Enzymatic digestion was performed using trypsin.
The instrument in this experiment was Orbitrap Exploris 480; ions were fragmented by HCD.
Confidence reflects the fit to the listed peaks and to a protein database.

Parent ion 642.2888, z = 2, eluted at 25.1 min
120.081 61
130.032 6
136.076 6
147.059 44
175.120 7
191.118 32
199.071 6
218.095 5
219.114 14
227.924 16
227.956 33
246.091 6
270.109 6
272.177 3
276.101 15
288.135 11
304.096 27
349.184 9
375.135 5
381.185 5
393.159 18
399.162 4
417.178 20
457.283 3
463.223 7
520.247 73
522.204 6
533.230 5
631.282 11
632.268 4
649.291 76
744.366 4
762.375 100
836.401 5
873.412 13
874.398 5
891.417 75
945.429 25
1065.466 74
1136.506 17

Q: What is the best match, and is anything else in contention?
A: FAC[Propionamide]ELEGNSSR - 0.90

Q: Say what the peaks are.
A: 120.081 immonium F | 175.120 y1 | 191.118 a2 | 218.095 internal AC[Propionamide]-CO | 219.114 b2 | 246.091 internal AC[Propionamide] | 276.101 internal C[Propionamide]E-CO | 304.096 internal C[Propionamide]E | 349.184 y3 | 375.135 internal AC[Propionamide]E | 393.159 b3 | 417.178 internal C[Propionamide]EL | 463.223 y4 | 520.247 y5 | 522.204 b4 | 533.230 y9 2+ | 631.282 y6-H2O | 632.268 y6-NH3 | 649.291 y6 | 744.366 y7-H2O | 762.375 y7 | 873.412 y8-H2O | 874.398 y8-NH3 | 891.417 y8 | 1065.466 y9 | 1136.506 y10

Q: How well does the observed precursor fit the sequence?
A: +1.4 ppm, based on a calculated m/z of 642.2879.

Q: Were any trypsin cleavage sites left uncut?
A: No missed cleavages.

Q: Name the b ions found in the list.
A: b2, b3 and b4.